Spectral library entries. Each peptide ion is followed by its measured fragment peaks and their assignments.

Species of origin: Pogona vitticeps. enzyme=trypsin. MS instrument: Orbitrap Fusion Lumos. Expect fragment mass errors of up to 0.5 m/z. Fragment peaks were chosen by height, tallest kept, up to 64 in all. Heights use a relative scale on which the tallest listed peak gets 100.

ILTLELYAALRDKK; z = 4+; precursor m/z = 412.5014
187.2	24	?
199.2	20	a2
207.2	14	?
215.2	19	?
227.2	21	b2
243.1	16	?
257.2	15	y2-H2O
259.1	19	?
260.1	27	?
275.2	32	y2
277.1	14	?
283.1	13	?
299.0	29	?
301.1	19	?
310.2	33	b3-H2O
316.9	18	?
318.0	15	?
319.0	26	?
322.1	14	?
328.3	34	b3
335.8	17	?
338.0	17	?
340.0	24	?
341.1	13	?
344.2	21	?
347.1	14	?
351.2	14	?
355.0	18	?
356.2	22	?
357.0	15	?
359.0	17	?
365.8	36	y6(2+)
368.1	15	?
369.2	13	?
370.9	14	?
376.0	17	?
377.1	27	?
382.0	19	?
384.2	22	?
385.2	15	?
392.4	26	?
394.1	56	?
395.1	100	?
401.2	66	y7(2+)
403.2	25	?
423.4	17	b4-H2O
429.7	20	?
430.9	37	?
439.2	17	?
457.2	23	?
474.0	17	?
483.0	97	y8(2+)
527.4	21	?
539.5	31	y9(2+)
552.3	14	b5-H2O
595.4	13	?
603.7	17	?
655.4	22	?
659.5	16	y5
670.4	34	?
690.4	31	?
730.5	32	y6
801.5	43	y7
818.4	18	?
Conf.: 99%

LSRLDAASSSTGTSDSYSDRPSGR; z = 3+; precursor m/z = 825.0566
286.9	52	y5(2+)
340.3	2	b3-NH3
357.3	4	b3
416.3	10	y4
512.8	46	y9(2+)
513.5	25	?
561.5	2	?
572.5	2	y5
585.5	17	b5
614.0	2	y11(2+)
656.4	2	b6
664.4	2	y12(2+)
670.5	2	?
692.8	3	y13(2+)
714.4	2	?
727.6	4	b7
743.2	3	y14(2+)
753.4	2	?
757.5	8	?
759.4	2	?
774.6	2	y7
781.7	2	?
787.1	5	y15(2+)
787.9	2	?
793.2	3	?
796.4	2	b8-H2O
799.4	3	?
803.7	6	?
819.3	100	precursor-H2O(3+)
830.2	6	?
874.1	11	y17(2+)
883.7	2	?
901.5	4	b9
909.6	12	y18(2+)
920.3	4	y8-NH3
936.1	3	y19-H2O(2+)
945.2	50	y19(2+)
970.5	2	b10-H2O
988.6	5	b10
993.6	3	y20-H2O(2+)
1002.7	17	y20(2+)
1007.5	6	y9-NH3
1015.6	3	?
1024.5	3	y9
1029.2	16	b20(2+)
1050.3	3	?
1059.3	24	y21(2+)
1089.6	4	b11
1121.6	2	?
1122.5	7	y10-NH3
1128.7	4	?
1136.0	3	?
1150.2	10	b23(2+)
1159.3	11	?
1172.3	7	?
1209.6	7	y11-NH3
1247.6	3	b13
1310.7	2	y12-NH3
1334.7	2	b14
1367.6	5	y13-NH3
1431.7	3	b15-H2O
1449.7	54	b15
1536.7	2	b16
1901.8	47	b19
Conf.: 99%

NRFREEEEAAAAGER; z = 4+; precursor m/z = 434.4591
173.3	7	?
175.2	14	y1
246.2	7	?
274.8	11	?
357.1	6	?
361.4	42	y3
378.7	6	?
385.3	6	?
400.4	8	b3-H2O
406.3	8	?
410.8	8	?
414.3	10	y4-H2O
417.2	14	?
426.4	7	?
428.4	8	?
432.4	47	y4
451.5	8	?
464.3	8	?
467.6	10	?
470.3	8	?
481.3	11	b7(2+)
481.9	12	?
487.3	7	?
489.9	9	?
498.5	8	?
500.1	15	?
503.4	33	y5
507.5	12	?
511.8	8	?
513.5	6	?
515.4	8	?
521.6	6	?
522.6	11	?
527.1	8	?
528.7	9	?
531.9	31	?
533.0	9	?
535.6	12	?
537.4	7	?
540.6	8	?
545.7	74	b8(2+)
546.5	38	?
548.4	20	?
556.5	8	?
558.5	8	?
564.7	8	?
565.5	14	?
567.4	29	?
572.6	11	b9-H2O(2+) or y11-H2O(2+)
574.4	11	y6
581.3	73	y11(2+) or b9(2+)
582.1	44	?
586.5	7	?
593.0	15	?
595.0	6	?
603.0	47	?
608.1	9	b10-H2O(2+)
617.0	100	b10(2+)
638.5	20	?
644.3	6	?
647.4	7	?
652.5	38	b11(2+)
657.4	9	?
762.4	9	?
Conf.: 98%